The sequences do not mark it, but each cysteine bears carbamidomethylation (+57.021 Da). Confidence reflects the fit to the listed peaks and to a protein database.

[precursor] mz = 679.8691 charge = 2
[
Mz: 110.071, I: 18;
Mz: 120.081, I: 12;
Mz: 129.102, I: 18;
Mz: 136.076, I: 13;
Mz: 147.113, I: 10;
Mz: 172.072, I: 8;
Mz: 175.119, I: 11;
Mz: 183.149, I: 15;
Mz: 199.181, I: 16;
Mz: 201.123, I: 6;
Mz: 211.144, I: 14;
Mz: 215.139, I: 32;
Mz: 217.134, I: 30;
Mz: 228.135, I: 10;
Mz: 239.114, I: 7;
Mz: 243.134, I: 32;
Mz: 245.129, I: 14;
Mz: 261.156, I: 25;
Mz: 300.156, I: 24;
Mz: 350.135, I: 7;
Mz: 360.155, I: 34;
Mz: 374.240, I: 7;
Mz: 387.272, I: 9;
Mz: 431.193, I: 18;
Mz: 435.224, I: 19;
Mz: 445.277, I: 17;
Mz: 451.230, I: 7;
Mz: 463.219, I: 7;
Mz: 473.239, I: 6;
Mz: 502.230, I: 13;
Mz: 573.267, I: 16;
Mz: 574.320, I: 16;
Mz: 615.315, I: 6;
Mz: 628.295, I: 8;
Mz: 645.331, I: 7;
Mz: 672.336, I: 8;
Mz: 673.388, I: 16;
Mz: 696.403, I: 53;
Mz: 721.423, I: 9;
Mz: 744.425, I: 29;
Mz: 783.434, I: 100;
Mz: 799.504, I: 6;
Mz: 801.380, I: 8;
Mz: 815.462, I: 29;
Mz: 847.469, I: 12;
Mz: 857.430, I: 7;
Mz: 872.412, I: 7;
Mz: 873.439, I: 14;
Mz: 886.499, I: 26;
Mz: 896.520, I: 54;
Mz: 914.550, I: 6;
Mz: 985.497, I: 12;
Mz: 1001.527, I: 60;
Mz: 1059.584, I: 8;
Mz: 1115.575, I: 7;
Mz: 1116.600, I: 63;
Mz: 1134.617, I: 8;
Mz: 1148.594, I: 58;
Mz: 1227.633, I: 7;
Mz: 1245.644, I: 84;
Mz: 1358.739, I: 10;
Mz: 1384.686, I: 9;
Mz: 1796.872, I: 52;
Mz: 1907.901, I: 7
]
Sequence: IPFDAAAVEAINK (99%)
PTMs: none
Chemical formula: C62H99N15O19
Matched intensity: 45%
Backbone bonds with an ion: 12 of 12
Observed mass: 1357.724 Da
Interpreted peaks:
[
Mz: 110.071, I: 18, label: unassigned;
Mz: 120.081, I: 12, label: imm F;
Mz: 129.102, I: 18, label: y1-18;
Mz: 136.076, I: 13, label: unassigned;
Mz: 147.113, I: 10, label: y1;
Mz: 172.072, I: 8, label: unassigned;
Mz: 175.119, I: 11, label: unassigned;
Mz: 183.149, I: 15, label: a2;
Mz: 199.181, I: 16, label: unassigned;
Mz: 201.123, I: 6, label: unassigned;
Mz: 211.144, I: 14, label: b2;
Mz: 215.139, I: 32, label: unassigned;
Mz: 217.134, I: 30, label: unassigned;
Mz: 228.135, I: 10, label: unassigned;
Mz: 239.114, I: 7, label: unassigned;
Mz: 243.134, I: 32, label: unassigned;
Mz: 245.129, I: 14, label: unassigned;
Mz: 261.156, I: 25, label: y2;
Mz: 300.156, I: 24, label: internal AVE;
Mz: 350.135, I: 7, label: unassigned;
Mz: 360.155, I: 34, label: internal PFD;
Mz: 374.240, I: 7, label: y3;
Mz: 387.272, I: 9, label: unassigned;
Mz: 431.193, I: 18, label: internal PFDA;
Mz: 435.224, I: 19, label: unassigned;
Mz: 445.277, I: 17, label: y4;
Mz: 451.230, I: 7, label: unassigned;
Mz: 463.219, I: 7, label: unassigned;
Mz: 473.239, I: 6, label: b4;
Mz: 502.230, I: 13, label: internal PFDAA;
Mz: 573.267, I: 16, label: internal PFDAAA;
Mz: 574.320, I: 16, label: y5;
Mz: 615.315, I: 6, label: b6;
Mz: 628.295, I: 8, label: unassigned;
Mz: 645.331, I: 7, label: unassigned;
Mz: 672.336, I: 8, label: unassigned;
Mz: 673.388, I: 16, label: y6;
Mz: 696.403, I: 53, label: unassigned;
Mz: 721.423, I: 9, label: unassigned;
Mz: 744.425, I: 29, label: y7;
Mz: 783.434, I: 100, label: unassigned;
Mz: 799.504, I: 6, label: unassigned;
Mz: 801.380, I: 8, label: unassigned;
Mz: 815.462, I: 29, label: y8;
Mz: 847.469, I: 12, label: unassigned;
Mz: 857.430, I: 7, label: unassigned;
Mz: 872.412, I: 7, label: unassigned;
Mz: 873.439, I: 14, label: unassigned;
Mz: 886.499, I: 26, label: y9;
Mz: 896.520, I: 54, label: unassigned;
Mz: 914.550, I: 6, label: unassigned;
Mz: 985.497, I: 12, label: b10;
Mz: 1001.527, I: 60, label: y10;
Mz: 1059.584, I: 8, label: unassigned;
Mz: 1115.575, I: 7, label: unassigned;
Mz: 1116.600, I: 63, label: unassigned;
Mz: 1134.617, I: 8, label: unassigned;
Mz: 1148.594, I: 58, label: y11;
Mz: 1227.633, I: 7, label: y12-18;
Mz: 1245.644, I: 84, label: y12;
Mz: 1358.739, I: 10, label: p;
Mz: 1384.686, I: 9, label: unassigned;
Mz: 1796.872, I: 52, label: unassigned;
Mz: 1907.901, I: 7, label: unassigned
]

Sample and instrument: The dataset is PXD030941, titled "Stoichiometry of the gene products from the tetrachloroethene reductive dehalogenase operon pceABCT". Protease used: trypsin. Spectra from Orbitrap Exploris 480.